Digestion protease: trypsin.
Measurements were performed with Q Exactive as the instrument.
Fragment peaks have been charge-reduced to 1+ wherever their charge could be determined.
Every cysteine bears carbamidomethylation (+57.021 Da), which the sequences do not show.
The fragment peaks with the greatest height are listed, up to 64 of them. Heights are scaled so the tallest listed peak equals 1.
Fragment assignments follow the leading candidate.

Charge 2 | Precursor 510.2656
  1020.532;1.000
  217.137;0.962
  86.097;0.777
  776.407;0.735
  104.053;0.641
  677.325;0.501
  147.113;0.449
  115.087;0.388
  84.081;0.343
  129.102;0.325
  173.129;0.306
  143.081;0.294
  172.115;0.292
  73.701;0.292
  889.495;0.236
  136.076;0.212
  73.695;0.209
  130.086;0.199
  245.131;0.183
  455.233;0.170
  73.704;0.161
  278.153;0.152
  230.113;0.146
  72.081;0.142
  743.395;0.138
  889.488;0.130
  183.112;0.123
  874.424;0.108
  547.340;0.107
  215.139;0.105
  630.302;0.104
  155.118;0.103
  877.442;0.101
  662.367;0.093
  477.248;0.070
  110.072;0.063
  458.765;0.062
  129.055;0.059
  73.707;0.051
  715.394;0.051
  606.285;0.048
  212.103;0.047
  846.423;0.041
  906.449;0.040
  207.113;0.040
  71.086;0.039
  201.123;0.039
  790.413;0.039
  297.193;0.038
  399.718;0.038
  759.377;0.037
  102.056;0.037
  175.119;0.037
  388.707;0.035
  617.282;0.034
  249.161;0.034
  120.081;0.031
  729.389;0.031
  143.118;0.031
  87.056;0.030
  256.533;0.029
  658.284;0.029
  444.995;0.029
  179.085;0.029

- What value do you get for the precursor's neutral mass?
  1018.517 Da, which is the difference m/z − 1.00728 multiplied by 2.

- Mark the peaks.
  - 147.11: y1
- 278.15: y2
- 477.25: y4
- 606.29: y5
- 677.33: y6
- 790.41: y7
- 877.44: y8
- 143.08: b2
- 230.11: b3
- 129.10: y1-H2O
- 130.09: y1-NH3
- 212.10: b3-H2O
- 115.09: a2
- 84.08: immonium K-NH3
- 86.10: immonium L/I
- 102.06: immonium E
- 104.05: immonium M

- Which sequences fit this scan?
  AASIAEQAMK (99%)